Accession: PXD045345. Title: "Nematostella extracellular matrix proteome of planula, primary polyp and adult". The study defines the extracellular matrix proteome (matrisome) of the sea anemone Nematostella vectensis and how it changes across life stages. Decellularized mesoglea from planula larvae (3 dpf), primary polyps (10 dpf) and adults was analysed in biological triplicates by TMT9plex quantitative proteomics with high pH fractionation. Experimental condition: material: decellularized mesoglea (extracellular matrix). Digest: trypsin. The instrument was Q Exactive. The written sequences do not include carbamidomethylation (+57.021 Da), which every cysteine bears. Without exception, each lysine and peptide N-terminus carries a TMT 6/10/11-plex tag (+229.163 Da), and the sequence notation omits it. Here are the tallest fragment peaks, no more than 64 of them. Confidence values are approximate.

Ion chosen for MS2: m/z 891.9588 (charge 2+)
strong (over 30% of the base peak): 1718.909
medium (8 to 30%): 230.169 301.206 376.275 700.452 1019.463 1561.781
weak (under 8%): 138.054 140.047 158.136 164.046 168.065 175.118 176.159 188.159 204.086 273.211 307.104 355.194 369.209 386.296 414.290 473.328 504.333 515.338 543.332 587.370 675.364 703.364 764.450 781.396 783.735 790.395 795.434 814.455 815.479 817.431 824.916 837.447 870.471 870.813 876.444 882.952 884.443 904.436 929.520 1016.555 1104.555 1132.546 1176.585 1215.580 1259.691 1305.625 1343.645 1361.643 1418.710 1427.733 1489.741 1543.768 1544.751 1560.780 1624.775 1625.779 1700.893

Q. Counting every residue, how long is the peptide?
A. Residue count: 11.

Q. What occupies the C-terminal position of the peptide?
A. Residue: lysine (K).

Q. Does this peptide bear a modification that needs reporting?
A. The answer is yes: oxidation on M9.

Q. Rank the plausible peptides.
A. ALECSNDLM[+15.9949]QK, high

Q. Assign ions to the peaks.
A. y1 (376.275); y2 (504.333); y4 (764.450); b1 (301.206); b2 (414.290); b3 (543.332); b4 (703.364); b5 (790.395); b6 (904.436); b7 (1019.463); b8 (1132.546); y3-CH4SO (587.370); y4-CH4SO (700.452); y5-CH4SO (815.479); y6-CH4SO (929.520); y7-CH4SO (1016.555); y8-CH4SO (1176.585); y9-CH4SO (1305.625); y10-CH4SO (1418.710); b9-CH4SO (1215.580); b10-CH4SO (1343.645); a1 (273.211); a2 (386.296); a3 (515.338); a4 (675.364); a6 (876.444); a8 (1104.555); p-H2O++ (882.952); tag ion (230.169)